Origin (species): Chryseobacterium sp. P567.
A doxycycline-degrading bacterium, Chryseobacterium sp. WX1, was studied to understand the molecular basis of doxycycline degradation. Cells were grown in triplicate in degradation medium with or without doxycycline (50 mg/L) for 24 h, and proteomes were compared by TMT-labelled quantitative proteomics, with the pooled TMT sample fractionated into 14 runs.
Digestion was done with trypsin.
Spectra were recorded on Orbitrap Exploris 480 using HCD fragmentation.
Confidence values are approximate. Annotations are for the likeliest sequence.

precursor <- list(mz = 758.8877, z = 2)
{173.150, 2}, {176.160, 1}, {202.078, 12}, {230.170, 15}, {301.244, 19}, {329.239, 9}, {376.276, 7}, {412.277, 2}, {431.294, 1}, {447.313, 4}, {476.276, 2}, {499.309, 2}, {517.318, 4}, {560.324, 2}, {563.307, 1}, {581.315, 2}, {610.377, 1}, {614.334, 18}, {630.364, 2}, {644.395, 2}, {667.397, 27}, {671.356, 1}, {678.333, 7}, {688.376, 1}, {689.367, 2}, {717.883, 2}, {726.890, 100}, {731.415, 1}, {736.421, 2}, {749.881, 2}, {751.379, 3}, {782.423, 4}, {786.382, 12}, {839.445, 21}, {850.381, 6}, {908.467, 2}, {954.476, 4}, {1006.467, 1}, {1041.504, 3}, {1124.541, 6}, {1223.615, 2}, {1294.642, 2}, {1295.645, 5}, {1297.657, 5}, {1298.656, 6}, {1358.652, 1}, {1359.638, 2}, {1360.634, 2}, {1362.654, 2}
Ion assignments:
230.170,tag ion
301.244,a1
329.239,b1
376.276,y1
412.277,b2-64
447.313,y2
476.276,b2
499.309,b3-64
563.307,b3
610.377,y3
614.334,b4-64
667.397,y4
671.356,b5-64
678.333,b4
726.890,precursor-64(2+)
749.881,precursor-18(2+)
782.423,y5
786.382,b6-64
839.445,y6
850.381,b6
954.476,y7
1006.467,b8-64
1041.504,y8
1124.541,y9-64
Candidates, best first:
1. [TMT6plex]-VM[Oxidation]SN[Deamidated]GN[Deamidated]GYAK[TMT6plex] (secure)
Elemental formula: C59[13C]8H107N13[15N]2O22S
Calculated monoisotopic mass: 1515.7645 Da
Precursor error: -2.4 ppm
Explained intensity: 80%
Backbone bonds with an ion: 9 of 9
Residues the ladder does not order: none